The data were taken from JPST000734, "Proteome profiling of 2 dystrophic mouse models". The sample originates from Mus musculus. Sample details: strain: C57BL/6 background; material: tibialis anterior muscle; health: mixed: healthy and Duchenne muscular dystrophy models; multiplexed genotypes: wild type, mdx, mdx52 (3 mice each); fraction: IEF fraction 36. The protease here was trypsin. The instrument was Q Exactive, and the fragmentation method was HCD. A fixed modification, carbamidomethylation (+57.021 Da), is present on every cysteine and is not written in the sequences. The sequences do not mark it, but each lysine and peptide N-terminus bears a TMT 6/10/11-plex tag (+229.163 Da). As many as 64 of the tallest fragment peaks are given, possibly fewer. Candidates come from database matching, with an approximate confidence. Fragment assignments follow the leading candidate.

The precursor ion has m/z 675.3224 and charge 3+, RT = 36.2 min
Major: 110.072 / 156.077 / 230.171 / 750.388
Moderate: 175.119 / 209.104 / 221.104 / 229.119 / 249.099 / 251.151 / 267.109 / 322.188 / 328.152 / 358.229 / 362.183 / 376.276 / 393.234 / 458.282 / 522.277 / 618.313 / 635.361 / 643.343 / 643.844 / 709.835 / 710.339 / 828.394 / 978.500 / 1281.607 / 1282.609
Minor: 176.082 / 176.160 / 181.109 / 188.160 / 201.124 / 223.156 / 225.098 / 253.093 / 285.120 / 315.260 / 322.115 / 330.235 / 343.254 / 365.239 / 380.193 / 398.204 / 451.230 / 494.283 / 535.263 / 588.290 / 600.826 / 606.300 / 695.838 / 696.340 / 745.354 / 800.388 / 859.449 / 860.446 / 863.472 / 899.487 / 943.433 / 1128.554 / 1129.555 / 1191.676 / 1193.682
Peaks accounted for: 156.08 [y1], 285.12 [y2], 398.20 [y3], 535.26 [y4], 606.30 [y5], 393.23 [b1], 522.28 [b2], 635.36 [b3], 750.39 [b4], 863.47 [b5], 978.50 [b6], 1281.61 [b9], 709.84 [b10++], 745.35 [b11++], 267.11 [y2-H2O], 380.19 [y3-H2O], 588.29 [y5-H2O], 365.24 [a1], 494.28 [a2], 181.11 [internal-HA-CO], 201.12 [internal-ID-CO], 209.10 [internal-HA], 223.16 [internal-HL-CO], 225.10 [internal-DH-CO], 229.12 [internal-ID], 251.15 [internal-HL], 253.09 [internal-DH], 322.19 [internal-AHL], 451.23 [internal-AHLE], 110.07 [Imm-H], 230.17 [whole tag], 710.34 [b10++ iso1], 1282.61 [b9 iso1]
Best candidate: YEIDLDTSDHAHLEH
Estimated probability: 99%
Molecular formula: C85[13C]4H131N22[15N]O31; Precursor error: -1.6 ppm; Cleavages seen: 12 of 14; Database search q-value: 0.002; From protein: ATP-dependent 6-phosphofructokinase, muscle type (Pfkm, P47857); Location: 755-769; Neutral mass: 2022.945 Da; Stretches of unproven order: T7-D9